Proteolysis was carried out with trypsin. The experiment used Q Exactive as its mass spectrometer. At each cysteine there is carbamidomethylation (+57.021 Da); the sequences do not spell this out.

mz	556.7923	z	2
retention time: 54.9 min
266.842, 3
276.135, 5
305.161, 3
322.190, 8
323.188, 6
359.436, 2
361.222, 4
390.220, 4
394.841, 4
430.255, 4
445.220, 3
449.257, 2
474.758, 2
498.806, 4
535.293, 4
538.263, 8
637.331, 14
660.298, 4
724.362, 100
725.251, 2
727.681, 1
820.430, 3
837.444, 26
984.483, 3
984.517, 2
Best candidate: AGFISVTDFR
Confidence: very high, 99%
Alternatives: none
Elemental formula: C51H77N13O15; Error: +3.4 ppm; Matched intensity: 75%; Neutral mass: 1111.570 Da; Order taken from the database: A1-G2, T7-D8, F9-R10
Fragment matches:
276.135	b3
305.161	y2-NH3
322.190	y2
538.263	y4
637.331	y5
724.362	y6
837.444	y7
984.517	y8